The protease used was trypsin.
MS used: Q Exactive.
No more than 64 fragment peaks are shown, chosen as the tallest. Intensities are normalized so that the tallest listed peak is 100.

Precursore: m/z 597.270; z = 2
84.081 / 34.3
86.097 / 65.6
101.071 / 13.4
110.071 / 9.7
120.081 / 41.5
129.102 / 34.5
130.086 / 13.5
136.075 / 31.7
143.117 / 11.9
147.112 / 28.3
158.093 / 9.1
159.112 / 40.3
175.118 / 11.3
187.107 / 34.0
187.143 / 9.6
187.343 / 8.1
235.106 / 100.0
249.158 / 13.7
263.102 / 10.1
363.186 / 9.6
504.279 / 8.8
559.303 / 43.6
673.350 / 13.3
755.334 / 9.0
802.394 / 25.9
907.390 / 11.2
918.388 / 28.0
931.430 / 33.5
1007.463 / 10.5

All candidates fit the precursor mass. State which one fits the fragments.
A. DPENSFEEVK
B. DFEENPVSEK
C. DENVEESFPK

Answer: B

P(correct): 99%
Annotation:
84.08  imm(K-NH3)
120.08  imm(F)
129.10  y1-H2O
130.09  y1-NH3
147.11  y1
159.11  VS-CO internal
187.11  VS internal
235.11  a2
263.10  b2
363.19  y3
559.30  y5
673.35  y6
802.39  y7
918.39  b8
931.43  y8